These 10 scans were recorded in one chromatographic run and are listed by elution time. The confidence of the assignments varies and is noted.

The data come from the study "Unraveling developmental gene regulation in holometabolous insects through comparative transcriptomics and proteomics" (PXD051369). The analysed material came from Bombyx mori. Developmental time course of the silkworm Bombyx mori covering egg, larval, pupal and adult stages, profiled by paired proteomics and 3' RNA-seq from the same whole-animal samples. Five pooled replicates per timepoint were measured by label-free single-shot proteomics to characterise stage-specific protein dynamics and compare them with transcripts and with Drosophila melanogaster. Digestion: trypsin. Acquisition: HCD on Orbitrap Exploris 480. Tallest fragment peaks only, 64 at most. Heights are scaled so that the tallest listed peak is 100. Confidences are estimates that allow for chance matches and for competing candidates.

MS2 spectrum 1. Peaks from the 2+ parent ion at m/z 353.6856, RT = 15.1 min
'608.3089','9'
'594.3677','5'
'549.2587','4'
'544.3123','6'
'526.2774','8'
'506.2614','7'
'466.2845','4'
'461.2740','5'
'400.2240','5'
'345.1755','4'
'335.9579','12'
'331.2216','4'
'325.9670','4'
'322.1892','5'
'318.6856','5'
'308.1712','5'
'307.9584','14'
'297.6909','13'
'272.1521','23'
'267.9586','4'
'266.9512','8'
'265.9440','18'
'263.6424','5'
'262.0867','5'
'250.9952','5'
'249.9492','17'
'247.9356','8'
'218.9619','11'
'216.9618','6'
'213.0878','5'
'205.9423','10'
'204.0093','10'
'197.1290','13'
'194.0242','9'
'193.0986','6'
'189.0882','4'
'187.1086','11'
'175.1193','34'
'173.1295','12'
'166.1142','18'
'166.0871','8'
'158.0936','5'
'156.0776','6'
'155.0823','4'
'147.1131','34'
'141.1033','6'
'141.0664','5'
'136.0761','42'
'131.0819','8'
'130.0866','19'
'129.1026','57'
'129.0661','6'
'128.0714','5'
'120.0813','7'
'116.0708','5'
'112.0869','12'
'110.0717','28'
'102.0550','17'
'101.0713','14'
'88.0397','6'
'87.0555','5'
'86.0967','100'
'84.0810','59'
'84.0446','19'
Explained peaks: none made
ID: unknown

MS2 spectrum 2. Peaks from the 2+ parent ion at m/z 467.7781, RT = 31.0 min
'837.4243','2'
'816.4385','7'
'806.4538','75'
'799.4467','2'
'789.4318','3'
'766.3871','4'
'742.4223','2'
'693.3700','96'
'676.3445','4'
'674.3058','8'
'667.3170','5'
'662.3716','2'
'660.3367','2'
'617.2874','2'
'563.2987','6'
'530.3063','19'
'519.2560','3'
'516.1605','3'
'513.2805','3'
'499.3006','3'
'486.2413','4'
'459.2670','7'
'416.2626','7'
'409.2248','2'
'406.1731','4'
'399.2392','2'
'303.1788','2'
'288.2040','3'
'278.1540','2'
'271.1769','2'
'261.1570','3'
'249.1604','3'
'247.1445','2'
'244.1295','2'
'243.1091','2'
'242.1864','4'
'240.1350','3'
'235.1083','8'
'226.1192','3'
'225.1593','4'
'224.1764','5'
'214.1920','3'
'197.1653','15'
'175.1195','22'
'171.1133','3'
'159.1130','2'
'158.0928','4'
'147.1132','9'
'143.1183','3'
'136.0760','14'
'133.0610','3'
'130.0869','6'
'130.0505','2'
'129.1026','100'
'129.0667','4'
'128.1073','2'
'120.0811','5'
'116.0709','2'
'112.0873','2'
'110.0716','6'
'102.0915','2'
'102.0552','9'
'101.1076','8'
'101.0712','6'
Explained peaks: 101.0712 -> immonium Q | 101.1076 -> a1 | 112.0873 -> immonium R-NH3 | 136.0760 -> immonium Y | 158.0928 -> y1-NH3 | 175.1195 -> y1 | 214.1920 -> a2 | 224.1764 -> b2-H2O | 225.1593 -> b2-NH3 | 242.1864 -> b2 | 243.1091 -> int. NQ | 271.1769 -> y2-NH3 | 288.2040 -> y2 | 399.2392 -> y3-NH3 | 406.1731 -> int. YNQ | 416.2626 -> y3 | 459.2670 -> prec-NH3++ | 513.2805 -> y4-NH3 | 519.2560 -> int. LYNQ | 530.3063 -> y4 | 676.3445 -> y5-NH3 | 693.3700 -> y5 | 742.4223 -> b6-H2O | 789.4318 -> y6-NH3 | 806.4538 -> y6
ID: KLYNQIR [firm, 99%]
Protein match: Peptidoglycan recognition protein (Q9XTN0)
Residues the ladder does not order: none

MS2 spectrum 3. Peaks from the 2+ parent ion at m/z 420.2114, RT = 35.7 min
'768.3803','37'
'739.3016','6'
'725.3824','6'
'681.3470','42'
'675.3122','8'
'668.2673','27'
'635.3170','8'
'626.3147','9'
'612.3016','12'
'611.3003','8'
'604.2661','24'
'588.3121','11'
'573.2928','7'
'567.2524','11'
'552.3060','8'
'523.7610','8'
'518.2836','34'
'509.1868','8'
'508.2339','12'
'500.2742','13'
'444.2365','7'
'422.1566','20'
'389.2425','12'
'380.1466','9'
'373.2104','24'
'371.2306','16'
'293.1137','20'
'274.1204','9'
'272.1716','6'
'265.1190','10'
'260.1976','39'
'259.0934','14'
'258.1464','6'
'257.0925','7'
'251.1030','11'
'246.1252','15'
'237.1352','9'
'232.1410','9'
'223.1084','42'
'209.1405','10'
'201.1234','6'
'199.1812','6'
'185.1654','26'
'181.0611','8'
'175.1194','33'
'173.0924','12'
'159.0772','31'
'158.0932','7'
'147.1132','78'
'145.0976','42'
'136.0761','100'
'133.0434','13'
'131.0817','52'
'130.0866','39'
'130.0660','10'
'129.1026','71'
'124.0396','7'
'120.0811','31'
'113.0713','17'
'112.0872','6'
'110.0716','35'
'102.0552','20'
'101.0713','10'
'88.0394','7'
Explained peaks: 102.0552 -> immonium E | 129.1026 -> y1-H2O | 130.0866 -> y1-NH3 | 131.0817 -> a2 | 136.0761 -> immonium Y | 147.1132 -> y1 | 159.0772 -> b2 | 260.1976 -> y2 | 371.2306 -> y3-H2O | 380.1466 -> int. SYE | 389.2425 -> y3 | 422.1566 -> int. YEE | 500.2742 -> y4-H2O | 509.1868 -> int. SYEE | 518.2836 -> y4 | 681.3470 -> y5 | 768.3803 -> y6
ID: ASYEELK [good, 95%]
Protein match: mRNA export protein (692969, Q2F5M2)
Residues the ladder does not order: none

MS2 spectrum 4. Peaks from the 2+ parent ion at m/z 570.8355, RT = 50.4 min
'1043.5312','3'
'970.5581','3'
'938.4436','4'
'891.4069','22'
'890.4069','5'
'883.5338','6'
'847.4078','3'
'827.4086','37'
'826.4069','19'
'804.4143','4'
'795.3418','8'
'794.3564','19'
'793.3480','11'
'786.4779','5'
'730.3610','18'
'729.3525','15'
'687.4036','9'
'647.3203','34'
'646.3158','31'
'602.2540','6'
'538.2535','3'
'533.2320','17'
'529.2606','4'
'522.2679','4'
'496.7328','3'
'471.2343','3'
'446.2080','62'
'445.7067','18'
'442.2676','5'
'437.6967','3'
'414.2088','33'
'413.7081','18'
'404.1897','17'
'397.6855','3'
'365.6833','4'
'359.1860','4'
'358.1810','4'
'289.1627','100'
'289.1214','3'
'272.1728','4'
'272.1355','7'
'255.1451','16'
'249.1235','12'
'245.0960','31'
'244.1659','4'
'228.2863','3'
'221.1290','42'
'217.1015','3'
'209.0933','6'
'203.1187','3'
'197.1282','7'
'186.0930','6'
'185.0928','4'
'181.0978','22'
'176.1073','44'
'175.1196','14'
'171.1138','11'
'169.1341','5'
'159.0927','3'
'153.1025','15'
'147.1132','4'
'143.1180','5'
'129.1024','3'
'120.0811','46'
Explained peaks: 129.1024 -> y1-H2O | 143.1180 -> a2 | 147.1132 -> y1 | 153.1025 -> b2-H2O | 171.1138 -> b2 | 244.1659 -> y2 | 442.2676 -> y8++ | 687.4036 -> y6 | 786.4779 -> y7 | 883.5338 -> y8 | 970.5581 -> y9
ID: VASPVLQTTPK [good, 85%]
Protein match: Uncharacterized protein (A0A8R2GA36)
Residues the ladder does not order: V1-A2, L6-T9

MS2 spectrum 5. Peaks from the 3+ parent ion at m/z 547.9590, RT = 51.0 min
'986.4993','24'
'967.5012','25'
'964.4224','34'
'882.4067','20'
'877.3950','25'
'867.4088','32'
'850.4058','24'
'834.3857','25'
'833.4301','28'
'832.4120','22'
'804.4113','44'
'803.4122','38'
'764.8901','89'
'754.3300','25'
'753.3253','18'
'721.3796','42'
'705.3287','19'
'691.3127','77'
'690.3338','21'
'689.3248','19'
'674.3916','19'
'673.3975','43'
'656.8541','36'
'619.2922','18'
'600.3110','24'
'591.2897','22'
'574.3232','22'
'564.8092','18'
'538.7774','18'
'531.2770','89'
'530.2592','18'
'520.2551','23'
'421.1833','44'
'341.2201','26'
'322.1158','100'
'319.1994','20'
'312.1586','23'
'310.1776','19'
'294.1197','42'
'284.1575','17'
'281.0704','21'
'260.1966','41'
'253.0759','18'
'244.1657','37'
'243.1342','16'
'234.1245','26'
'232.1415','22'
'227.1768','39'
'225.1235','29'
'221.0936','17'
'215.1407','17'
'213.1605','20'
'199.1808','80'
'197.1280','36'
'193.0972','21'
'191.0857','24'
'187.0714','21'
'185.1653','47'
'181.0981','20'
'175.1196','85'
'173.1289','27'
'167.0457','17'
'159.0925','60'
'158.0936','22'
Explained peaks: 158.0936 -> y1-NH3 | 173.1289 -> a2 | 175.1196 -> y1 | 312.1586 -> b3-H2O | 600.3110 -> y11++ | 656.8541 -> y12++ | 721.3796 -> y13++ | 764.8901 -> y14++ | 986.4993 -> y9
ID: LSELGRPESEINAAR [good, 90%]
Protein match: Adenylate kinase (A0A8R2APS2)
Residues the ladder does not order: G5-R6, P7-A14

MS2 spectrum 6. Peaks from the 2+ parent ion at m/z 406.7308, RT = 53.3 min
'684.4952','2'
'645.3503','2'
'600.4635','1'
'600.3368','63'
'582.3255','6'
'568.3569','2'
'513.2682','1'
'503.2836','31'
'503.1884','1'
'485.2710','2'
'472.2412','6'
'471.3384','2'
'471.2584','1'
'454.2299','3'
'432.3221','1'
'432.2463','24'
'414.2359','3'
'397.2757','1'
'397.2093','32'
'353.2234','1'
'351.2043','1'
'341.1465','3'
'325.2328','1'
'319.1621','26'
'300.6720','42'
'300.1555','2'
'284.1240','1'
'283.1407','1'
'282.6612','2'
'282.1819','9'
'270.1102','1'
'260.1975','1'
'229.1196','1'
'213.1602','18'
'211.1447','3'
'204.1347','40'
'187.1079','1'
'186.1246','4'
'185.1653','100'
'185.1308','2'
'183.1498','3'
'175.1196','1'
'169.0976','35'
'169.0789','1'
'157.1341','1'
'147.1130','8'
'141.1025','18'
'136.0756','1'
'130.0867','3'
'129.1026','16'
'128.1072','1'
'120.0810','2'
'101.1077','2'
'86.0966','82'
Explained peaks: 101.1077 -> a1 | 129.1026 -> y1-H2O | 130.0867 -> y1-NH3 | 136.0756 -> immonium Y | 147.1130 -> y1 | 300.1555 -> b3-NH3 | 397.2093 -> y3 | 485.2710 -> b5-H2O | 503.2836 -> b5
ID: KSTVSYK [speculative, 25%]

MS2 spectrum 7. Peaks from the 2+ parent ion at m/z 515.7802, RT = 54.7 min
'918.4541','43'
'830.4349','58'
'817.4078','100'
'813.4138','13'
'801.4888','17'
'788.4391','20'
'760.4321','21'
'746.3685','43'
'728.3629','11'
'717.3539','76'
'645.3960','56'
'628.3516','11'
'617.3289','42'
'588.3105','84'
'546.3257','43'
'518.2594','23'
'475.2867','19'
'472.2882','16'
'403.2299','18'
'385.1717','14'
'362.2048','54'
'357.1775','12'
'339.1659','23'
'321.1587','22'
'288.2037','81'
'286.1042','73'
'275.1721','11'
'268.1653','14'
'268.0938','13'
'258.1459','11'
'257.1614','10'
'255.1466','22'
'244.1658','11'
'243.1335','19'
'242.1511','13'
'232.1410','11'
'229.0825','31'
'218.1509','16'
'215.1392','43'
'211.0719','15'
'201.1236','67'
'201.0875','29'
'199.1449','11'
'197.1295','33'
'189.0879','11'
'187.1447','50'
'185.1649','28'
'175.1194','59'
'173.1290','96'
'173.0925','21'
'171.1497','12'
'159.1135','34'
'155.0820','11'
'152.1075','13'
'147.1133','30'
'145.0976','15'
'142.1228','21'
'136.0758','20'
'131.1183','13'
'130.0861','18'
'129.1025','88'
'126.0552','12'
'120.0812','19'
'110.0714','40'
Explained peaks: 173.1290 -> a2 | 175.1194 -> y1 | 201.1236 -> b2 | 403.2299 -> y3 | 588.3105 -> y6 | 717.3539 -> y7 | 813.4138 -> y8-NH3 | 830.4349 -> y8
ID: SLLEAGGVER [fair, 80%]
Likely co-fragmented peptide: LTAEVDDLR (2+), giving 215.1392 -> b2 | 288.2037 -> y2 | 518.2594 -> y4 | 617.3289 -> y5 | 746.3685 -> y6 | 817.4078 -> y7 | 918.4541 -> y8

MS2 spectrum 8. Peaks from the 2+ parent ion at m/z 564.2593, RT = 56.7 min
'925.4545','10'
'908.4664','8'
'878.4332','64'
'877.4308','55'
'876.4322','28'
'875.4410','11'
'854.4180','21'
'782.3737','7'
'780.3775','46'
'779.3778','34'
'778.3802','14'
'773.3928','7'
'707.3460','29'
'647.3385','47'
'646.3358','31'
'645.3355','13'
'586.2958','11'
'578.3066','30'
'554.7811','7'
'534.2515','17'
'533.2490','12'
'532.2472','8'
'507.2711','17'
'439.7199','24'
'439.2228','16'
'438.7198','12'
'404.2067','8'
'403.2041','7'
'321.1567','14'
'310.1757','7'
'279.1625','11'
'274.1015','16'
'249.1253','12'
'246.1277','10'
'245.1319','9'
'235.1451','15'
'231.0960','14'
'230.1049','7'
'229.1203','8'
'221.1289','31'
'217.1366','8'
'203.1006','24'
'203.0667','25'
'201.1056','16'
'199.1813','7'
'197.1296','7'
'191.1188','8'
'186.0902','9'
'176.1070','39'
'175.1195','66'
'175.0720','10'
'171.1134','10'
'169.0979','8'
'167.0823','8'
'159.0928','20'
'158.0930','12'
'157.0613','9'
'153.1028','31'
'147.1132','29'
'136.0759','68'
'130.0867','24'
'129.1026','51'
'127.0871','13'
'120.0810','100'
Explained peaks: 120.0810 -> immonium F | 158.0930 -> y1-NH3 | 175.0720 -> a2 | 175.1195 -> y1 | 203.0667 -> b2 | 274.1015 -> b3 | 507.2711 -> y4 | 578.3066 -> y5 | 707.3460 -> y6 | 854.4180 -> y7 | 925.4545 -> y8
ID: SDAFEAGQFR [good, 95%]
Residues the ladder does not order: S1-D2, G7-F9

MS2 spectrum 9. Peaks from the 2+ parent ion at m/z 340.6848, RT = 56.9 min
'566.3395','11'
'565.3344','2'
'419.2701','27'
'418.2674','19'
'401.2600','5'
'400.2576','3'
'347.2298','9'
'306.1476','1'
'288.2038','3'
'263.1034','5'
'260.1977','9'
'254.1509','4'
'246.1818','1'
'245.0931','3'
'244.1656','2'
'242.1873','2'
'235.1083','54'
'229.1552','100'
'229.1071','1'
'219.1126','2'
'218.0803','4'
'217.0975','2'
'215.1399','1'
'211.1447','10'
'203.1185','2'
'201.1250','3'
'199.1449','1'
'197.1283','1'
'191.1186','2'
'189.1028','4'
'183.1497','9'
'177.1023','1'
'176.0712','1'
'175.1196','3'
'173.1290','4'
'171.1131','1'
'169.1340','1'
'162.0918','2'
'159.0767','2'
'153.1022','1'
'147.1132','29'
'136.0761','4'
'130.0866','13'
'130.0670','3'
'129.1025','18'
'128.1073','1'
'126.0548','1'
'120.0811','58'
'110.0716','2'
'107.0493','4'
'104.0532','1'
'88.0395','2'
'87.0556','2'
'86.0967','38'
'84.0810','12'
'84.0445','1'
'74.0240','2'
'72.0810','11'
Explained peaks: none made
ID: unassigned

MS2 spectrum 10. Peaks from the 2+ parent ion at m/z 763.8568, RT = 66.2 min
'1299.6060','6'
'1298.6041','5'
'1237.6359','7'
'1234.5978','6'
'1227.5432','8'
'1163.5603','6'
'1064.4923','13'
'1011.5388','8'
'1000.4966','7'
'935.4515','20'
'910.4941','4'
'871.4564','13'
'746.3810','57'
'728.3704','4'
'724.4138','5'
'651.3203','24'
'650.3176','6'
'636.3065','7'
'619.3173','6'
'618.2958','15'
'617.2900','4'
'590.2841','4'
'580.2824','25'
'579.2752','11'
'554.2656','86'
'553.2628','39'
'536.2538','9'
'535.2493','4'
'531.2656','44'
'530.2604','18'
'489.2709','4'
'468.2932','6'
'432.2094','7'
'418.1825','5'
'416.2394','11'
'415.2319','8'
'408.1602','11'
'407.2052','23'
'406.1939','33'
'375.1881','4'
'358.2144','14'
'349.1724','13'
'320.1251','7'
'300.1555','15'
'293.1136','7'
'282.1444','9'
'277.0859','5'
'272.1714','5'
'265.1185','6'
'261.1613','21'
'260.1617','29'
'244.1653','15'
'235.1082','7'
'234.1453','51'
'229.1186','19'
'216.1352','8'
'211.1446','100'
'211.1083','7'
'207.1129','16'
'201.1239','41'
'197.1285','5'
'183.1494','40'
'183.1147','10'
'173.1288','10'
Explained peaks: 201.1239 -> a2 | 211.1083 -> b2-H2O | 229.1186 -> b2 | 282.1444 -> b3-H2O | 300.1555 -> b3 | 935.4515 -> y8 | 1064.4923 -> y9 | 1227.5432 -> y10 | 1298.6041 -> y11 | 1299.6060 -> y11 iso1
ID: VEAYETDITSNER [tentative, 60%]